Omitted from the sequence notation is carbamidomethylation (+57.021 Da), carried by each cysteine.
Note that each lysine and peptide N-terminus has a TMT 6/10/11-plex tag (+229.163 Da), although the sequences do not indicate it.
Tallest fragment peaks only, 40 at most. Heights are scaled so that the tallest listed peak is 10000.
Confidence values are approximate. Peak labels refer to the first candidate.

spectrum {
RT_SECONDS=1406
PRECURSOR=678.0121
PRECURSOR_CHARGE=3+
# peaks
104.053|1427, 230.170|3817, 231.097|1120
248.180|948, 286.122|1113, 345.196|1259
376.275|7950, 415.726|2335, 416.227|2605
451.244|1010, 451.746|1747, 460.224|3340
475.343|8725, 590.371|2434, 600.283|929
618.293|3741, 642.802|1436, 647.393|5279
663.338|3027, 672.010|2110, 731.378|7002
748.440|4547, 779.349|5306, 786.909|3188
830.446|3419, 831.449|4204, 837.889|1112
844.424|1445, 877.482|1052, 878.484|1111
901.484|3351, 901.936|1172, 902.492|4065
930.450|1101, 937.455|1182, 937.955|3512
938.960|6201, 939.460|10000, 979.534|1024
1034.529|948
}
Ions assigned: y1 +K 376.275; y2 +V 475.343; y3 +D 590.371; y4 +G 647.393; y5 +T 748.440; y13 2+ 786.909; y14 2+ +D 844.424; b1 +D 345.196; b2 +D 460.224; b4 +GT 618.293; b5 +I 731.378; b6 +V 830.446; b7 +A 901.484; b4-H2O 600.283; p-H2O 3+ 672.010; imm(M) 104.053; whole tag 230.170
Best match: DDGTIVAMTETGDVK with a sodium ion in place of a proton (+21.982 Da) (unlocalised) [90%]

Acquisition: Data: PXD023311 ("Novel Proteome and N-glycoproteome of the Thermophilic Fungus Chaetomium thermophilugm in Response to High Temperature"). The sample originates from Thermochaetoides thermophila. Sample details: strain: CGMCC 3.17990; material: mycelium; medium: CCM medium; time: 3 days growth; temperature: 30, 50 and 55 °C mixed in one TMT set; fraction: 4. For digestion, trypsin was used. The instrument was Q Exactive Plus, and the fragmentation method was HCD.